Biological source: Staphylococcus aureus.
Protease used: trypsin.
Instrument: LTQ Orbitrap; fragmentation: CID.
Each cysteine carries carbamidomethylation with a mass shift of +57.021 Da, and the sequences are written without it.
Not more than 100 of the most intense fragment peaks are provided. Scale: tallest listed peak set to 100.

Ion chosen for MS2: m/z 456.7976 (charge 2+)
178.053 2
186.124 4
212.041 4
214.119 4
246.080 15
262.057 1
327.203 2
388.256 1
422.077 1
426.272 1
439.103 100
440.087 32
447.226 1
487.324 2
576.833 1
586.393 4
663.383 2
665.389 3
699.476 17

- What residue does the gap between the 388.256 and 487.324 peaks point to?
  The gap comes to 99.068. The residue that fits is valine (V), residue mass 99.068.

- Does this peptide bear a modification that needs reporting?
  Negative.

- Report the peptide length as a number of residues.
  Number of residues: 9.

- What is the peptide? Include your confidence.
  NVLVVGLAK, probability 99%

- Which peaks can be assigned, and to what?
  186.124 = a2, 214.119 = b2, 327.203 = b3, 388.256 = y4, 426.272 = b4, 487.324 = y5, 586.393 = y6, 699.476 = y7

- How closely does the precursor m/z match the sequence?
  Taking 456.7975 as the calculated m/z, the error equals +0.3 ppm.